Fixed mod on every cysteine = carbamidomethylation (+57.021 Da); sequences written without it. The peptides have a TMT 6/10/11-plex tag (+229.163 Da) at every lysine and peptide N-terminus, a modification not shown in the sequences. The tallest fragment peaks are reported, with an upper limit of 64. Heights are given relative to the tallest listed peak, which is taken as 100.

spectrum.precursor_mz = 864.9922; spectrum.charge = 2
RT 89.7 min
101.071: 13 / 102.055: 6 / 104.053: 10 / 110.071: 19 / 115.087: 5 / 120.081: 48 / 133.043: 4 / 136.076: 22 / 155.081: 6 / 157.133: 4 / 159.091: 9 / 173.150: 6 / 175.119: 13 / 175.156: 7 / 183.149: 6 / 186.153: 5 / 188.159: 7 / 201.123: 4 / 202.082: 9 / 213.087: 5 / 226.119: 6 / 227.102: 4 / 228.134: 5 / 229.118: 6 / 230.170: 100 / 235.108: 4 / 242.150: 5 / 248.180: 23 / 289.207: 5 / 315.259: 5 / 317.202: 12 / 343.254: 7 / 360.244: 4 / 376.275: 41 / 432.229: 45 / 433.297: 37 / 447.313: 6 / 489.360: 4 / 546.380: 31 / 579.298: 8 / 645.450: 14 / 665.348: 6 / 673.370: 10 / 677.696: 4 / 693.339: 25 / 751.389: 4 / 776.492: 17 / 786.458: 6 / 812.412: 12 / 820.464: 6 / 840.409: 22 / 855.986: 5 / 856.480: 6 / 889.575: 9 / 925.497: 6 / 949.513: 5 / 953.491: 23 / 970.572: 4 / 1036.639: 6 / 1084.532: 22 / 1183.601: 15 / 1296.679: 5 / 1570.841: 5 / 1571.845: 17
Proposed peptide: SDFNFLMVLGK (90%); SDFNFIMVLGK (5%)
Modifications: only the fixed ones
Monoisotopic mass: 1727.9686 Da
Precursor error: +0.7 ppm
Cleavages seen: 10 of 10
Precursor neutral mass: 1727.970 Da
Order not shown by the fragments: none
Annotation (top candidate): tag ion (230.170), immonium F (120.081), b2 (432.229), y1 (376.275), y2 (433.297), y3 (546.380), b4 (693.339), b6 (953.491), b5 (840.409), b7 (1084.532), y5 (776.492), b8 (1183.601), y4 (645.450), b1 (317.202), a5 (812.412), immonium M (104.053), y6 (889.575), b3 (579.298), a4 (665.348), y7 (1036.639), prec-NH3++ (856.480), a6 (925.497), b9 (1296.679), prec-H2O++ (855.986), a1 (289.207)

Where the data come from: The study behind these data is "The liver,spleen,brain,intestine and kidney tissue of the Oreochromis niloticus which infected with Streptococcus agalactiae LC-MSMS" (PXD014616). The biological material was derived from Oreochromis niloticus niloticus. Experimental condition: fraction: 10. Proteins were cut into peptides with trypsin. Fragmentation: HCD; instrument: Q Exactive.